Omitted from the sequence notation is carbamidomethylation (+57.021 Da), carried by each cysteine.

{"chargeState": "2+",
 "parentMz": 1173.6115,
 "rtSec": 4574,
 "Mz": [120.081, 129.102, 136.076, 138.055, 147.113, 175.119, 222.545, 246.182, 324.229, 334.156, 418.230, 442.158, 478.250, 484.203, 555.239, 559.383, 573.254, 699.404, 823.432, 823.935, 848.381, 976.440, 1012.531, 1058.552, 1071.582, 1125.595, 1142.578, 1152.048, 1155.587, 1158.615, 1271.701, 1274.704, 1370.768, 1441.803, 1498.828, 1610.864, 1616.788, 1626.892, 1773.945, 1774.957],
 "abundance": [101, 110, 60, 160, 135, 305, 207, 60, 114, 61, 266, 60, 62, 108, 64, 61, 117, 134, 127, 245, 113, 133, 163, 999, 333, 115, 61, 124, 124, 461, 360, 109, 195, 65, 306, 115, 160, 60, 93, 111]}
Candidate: LDN[+0.9840]ASAFQGAVISPHYDSLLVK
Confidence: probable, 90%
Other possibilities: none found
Mods: deamidation on N3; Chemical formula: C106H164N26O34; Theoretical neutral mass: 2345.1903 Da; Intensity explained: 45%; Cleavages seen: 11 of 21; Organism: Homo sapiens; Precursor neutral mass: 2345.208 Da; Order not shown by the fragments: L1-A6, P14-D17, S18-L20
Annotated peaks:
120.081 → Imm-F
129.102 → y1-H2O
136.076 → Imm-Y
147.113 → y1
246.182 → y2
484.203 → b5-H2O
555.239 → b6-H2O
559.383 → y5
573.254 → b6
848.381 → b8
976.440 → b10
1071.582 → y9
1158.615 → y10
1271.701 → y11
1370.768 → y12
1441.803 → y13
1498.828 → y14
1626.892 → y15
1773.945 → y16
1774.957 → y16+i

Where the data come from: Taxon: Homo sapiens. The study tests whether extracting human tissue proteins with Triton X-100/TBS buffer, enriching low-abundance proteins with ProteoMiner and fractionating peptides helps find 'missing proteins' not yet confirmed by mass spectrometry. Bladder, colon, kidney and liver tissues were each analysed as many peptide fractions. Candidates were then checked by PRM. Sample conditions: material: kidney tissue; method: LC-MS/MS, Q Exactive HF. The sample was digested using trypsin. Peptides were fragmented with HCD.